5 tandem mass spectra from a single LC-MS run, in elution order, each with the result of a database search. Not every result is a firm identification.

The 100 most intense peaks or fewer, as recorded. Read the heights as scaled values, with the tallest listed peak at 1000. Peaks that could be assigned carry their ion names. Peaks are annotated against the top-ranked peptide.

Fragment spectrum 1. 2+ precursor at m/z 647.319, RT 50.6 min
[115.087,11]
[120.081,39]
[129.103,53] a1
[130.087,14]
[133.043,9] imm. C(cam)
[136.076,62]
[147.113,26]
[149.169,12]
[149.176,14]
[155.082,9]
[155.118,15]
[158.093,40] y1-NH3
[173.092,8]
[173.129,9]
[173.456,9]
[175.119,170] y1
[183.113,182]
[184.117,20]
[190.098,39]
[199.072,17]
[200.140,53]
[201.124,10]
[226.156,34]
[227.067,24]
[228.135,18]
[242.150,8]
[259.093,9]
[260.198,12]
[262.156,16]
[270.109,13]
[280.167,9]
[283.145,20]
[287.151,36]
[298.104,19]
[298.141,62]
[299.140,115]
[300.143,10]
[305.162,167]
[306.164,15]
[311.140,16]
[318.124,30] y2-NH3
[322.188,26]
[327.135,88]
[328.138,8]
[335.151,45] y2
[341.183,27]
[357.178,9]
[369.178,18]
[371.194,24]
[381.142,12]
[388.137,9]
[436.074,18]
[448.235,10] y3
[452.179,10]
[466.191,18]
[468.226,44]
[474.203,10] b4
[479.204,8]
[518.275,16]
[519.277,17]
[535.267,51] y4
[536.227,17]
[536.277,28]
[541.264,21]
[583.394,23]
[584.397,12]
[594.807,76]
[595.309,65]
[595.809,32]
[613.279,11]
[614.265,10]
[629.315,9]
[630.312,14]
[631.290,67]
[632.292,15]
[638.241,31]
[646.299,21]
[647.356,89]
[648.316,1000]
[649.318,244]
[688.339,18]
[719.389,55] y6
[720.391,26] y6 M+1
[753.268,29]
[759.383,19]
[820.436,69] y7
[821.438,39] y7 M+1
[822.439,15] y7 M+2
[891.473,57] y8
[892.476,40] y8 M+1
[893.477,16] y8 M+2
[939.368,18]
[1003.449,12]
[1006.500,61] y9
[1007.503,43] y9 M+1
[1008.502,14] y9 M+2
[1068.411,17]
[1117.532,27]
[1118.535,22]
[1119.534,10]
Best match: [Carbamidomethyl]-VMDATAISLC[Carbamidomethyl]R (confidence 75%) or something unlisted (confidence 25%)

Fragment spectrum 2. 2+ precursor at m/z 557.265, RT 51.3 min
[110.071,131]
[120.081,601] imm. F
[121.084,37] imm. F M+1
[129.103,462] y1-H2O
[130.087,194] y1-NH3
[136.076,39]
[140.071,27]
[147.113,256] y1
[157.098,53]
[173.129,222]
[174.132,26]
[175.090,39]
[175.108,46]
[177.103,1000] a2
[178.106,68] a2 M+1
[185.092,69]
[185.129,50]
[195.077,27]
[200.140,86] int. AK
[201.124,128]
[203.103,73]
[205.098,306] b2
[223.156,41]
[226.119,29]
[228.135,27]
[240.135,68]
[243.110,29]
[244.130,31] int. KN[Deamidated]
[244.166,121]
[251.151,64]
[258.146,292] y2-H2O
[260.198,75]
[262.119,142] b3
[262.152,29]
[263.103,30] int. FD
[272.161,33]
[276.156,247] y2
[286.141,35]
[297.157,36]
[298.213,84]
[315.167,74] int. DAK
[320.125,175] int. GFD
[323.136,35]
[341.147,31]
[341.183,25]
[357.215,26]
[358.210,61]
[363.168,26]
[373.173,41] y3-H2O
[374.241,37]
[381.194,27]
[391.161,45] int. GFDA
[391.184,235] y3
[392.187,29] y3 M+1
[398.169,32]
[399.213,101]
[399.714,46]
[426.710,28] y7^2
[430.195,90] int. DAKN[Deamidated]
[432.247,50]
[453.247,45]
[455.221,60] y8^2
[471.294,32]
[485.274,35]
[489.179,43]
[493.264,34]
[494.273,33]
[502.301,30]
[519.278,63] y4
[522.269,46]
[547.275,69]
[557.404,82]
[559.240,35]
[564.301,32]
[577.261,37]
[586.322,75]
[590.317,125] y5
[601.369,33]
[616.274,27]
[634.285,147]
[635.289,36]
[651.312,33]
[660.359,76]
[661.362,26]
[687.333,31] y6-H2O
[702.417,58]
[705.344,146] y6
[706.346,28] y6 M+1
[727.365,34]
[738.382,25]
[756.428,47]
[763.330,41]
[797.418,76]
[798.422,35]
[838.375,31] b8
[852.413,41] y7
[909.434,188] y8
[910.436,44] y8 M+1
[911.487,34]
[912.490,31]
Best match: GFGFDAKN[Deamidated]EK (confidence 99%)
PTMs: deamidation on N8
Monoisotopic mass: 1112.5138 Da
Explained intensity: 60%
Backbone bonds with an ion: 8 of 9
Protein match: Chaperonin GroEL (groEL, Q8R5X7)
Taxon: Fusobacterium nucleatum
Residues the ladder does not order: G1-F2

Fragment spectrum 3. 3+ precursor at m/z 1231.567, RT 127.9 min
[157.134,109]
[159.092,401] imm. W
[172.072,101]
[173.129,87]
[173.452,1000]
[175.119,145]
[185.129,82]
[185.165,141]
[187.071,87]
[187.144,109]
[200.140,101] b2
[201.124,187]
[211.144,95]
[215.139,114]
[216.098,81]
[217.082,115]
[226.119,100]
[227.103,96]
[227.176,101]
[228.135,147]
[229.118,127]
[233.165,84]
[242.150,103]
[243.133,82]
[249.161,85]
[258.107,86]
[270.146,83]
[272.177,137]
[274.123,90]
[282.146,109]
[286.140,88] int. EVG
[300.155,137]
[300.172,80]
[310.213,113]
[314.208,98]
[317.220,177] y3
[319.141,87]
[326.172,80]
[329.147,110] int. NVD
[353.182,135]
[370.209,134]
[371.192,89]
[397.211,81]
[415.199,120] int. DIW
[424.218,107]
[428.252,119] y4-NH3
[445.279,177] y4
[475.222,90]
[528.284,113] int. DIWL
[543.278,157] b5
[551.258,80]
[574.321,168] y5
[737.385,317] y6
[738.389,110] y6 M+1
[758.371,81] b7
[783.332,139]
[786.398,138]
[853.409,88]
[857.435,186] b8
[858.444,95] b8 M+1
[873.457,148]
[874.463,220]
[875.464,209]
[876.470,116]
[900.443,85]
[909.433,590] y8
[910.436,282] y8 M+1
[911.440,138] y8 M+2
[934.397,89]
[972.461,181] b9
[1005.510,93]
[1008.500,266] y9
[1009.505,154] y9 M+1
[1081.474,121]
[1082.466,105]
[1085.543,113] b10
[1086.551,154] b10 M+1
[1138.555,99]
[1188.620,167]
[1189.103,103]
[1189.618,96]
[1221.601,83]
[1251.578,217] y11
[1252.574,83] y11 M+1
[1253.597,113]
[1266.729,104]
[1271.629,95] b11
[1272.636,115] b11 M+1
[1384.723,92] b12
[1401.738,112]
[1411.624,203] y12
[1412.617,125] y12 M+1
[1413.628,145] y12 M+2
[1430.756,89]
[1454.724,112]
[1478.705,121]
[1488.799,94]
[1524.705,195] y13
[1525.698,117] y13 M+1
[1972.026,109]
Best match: AKEDVTNVDIWLYSEC[Carbamidomethyl]GWLC[Carbamidomethyl]NEVGDYEQGLK isolated at M+2 (confidence 99%)
PTMs: carbamidomethylation on C16 and carbamidomethylation on C20
Monoisotopic mass: 3689.6654 Da
Explained intensity: 42%
Backbone bonds with an ion: 17 of 30
Protein match: Tetratricopeptide repeat protein (HMPREF0397_0107, D5RA72)
Taxon: Fusobacterium nucleatum
Residues the ladder does not order: A1-K2, E3-V5, T6-N7, Y13-W18, N21-E22, G24-D25, G29-K31

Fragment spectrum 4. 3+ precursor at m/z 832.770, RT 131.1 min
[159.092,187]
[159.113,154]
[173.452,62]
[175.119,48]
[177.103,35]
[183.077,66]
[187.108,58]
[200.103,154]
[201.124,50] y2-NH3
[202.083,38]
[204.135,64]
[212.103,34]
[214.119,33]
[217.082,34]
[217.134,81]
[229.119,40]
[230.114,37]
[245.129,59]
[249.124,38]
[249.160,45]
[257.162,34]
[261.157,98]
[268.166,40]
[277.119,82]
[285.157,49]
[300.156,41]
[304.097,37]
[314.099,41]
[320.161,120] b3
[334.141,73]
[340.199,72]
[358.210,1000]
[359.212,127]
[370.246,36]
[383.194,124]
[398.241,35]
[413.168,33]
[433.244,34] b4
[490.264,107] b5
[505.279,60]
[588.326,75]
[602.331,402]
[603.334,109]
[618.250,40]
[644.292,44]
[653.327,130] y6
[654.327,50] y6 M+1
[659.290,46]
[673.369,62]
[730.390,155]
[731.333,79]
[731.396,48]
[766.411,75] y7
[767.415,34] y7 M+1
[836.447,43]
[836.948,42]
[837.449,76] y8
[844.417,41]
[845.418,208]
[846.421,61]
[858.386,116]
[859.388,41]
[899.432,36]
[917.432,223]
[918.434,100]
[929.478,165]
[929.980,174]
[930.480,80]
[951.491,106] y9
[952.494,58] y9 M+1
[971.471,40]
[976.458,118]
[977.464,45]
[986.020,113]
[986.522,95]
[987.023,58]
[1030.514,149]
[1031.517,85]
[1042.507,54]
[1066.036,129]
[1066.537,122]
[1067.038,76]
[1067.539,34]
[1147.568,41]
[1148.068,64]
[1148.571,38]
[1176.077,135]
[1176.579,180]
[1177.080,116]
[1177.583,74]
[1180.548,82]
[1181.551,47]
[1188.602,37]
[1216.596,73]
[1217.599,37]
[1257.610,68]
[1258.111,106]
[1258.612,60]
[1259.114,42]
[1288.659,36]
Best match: GVYIGGGILPGIDMSINALYGNTAK isolated at M+2 (confidence 90%)
PTMs: none
Monoisotopic mass: 2493.2937 Da
Explained intensity: 10%
Backbone bonds with an ion: 7 of 24
Protein match: Type III pantothenate kinase (coaX, Q8RFE4)
Taxon: Fusobacterium nucleatum
Residues the ladder does not order: G1-Y3, G6-I16, Y20-K25

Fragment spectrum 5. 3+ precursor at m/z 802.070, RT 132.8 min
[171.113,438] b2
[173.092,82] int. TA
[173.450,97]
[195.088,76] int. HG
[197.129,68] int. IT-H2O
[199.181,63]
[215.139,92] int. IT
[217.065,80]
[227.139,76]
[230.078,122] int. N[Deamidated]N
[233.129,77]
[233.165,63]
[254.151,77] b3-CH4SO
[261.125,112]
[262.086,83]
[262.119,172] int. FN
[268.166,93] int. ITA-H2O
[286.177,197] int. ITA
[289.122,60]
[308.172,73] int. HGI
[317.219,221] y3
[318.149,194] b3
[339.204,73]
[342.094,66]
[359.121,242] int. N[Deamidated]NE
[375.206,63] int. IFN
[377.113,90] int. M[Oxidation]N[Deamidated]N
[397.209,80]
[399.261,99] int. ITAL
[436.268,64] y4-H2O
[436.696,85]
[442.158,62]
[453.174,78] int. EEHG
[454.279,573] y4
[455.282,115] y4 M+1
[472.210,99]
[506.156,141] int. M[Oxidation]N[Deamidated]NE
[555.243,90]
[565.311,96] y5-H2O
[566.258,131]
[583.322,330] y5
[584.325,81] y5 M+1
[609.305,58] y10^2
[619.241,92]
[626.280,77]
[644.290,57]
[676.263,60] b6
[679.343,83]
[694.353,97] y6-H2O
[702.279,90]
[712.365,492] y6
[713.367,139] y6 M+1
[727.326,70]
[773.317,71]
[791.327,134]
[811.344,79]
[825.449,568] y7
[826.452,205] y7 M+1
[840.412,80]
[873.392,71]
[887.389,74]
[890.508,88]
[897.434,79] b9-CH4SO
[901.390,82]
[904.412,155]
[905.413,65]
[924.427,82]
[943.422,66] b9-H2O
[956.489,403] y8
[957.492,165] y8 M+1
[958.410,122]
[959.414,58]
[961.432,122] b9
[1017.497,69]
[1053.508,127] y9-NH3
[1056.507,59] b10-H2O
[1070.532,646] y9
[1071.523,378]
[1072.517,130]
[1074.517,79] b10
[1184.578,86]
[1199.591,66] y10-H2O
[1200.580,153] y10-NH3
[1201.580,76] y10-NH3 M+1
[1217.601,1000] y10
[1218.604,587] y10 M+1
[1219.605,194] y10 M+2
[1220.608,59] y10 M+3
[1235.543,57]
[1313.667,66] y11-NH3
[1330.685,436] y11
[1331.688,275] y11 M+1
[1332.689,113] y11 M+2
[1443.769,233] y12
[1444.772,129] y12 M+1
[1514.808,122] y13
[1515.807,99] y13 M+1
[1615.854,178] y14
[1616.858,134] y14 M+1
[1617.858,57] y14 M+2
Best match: GIM[Oxidation]N[Deamidated]NEITALIFNMLEEHGIK (confidence 55%) or GIM[Oxidation]NN[Deamidated]EITALIFNMLEEHGIK (confidence 45%)
Protein match: Phosphoribosylaminoimidazole-succinocarboxamide synthase (purC, Q8REV1)
Taxon: Fusobacterium nucleatum

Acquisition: The material is from Fusobacterium nucleatum subsp. nucleatum ATCC 23726. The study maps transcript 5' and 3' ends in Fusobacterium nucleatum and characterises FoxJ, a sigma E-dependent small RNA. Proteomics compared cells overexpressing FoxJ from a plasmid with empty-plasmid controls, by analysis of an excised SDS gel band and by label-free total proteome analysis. Enzyme used for proteolysis: trypsin. Setup: Orbitrap Fusion, HCD.